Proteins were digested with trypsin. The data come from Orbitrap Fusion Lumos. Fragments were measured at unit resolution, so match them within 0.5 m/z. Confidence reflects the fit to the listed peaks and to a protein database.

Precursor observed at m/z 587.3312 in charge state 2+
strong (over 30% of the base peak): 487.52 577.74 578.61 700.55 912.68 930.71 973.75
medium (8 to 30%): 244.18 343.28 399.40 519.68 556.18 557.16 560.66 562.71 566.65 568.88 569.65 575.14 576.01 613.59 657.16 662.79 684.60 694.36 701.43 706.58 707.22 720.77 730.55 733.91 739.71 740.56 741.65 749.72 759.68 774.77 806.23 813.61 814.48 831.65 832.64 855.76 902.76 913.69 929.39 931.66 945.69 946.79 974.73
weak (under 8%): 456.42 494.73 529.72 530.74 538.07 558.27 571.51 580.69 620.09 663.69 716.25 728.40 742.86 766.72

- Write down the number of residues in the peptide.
  Its length is 11 residues.

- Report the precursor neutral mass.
  Applying (m/z − 1.00728) × 2 yields 1172.648 Da.

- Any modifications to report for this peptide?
  Yes, it is modified: oxidation on M5.

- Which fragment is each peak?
  y4 456.42, y5 569.65, y6 684.60, y8 902.76, y9 973.75, y9++ 487.52, b9 930.71, b7-H2O 700.55, b9-H2O 912.68, y2 or a3 244.18, b4 or y3 343.28, b8-H2O or y7-H2O 813.61, y7 or b8 831.65, parent-H2O++ 578.61, b7-H2O isotope 701.43, b9-H2O isotope 913.69, b9 isotope 931.66, y9 isotope 974.73

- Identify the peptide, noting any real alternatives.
  TVAAM[Oxidation]DILVPK
How sure: firm, 99%
Not ruled out: -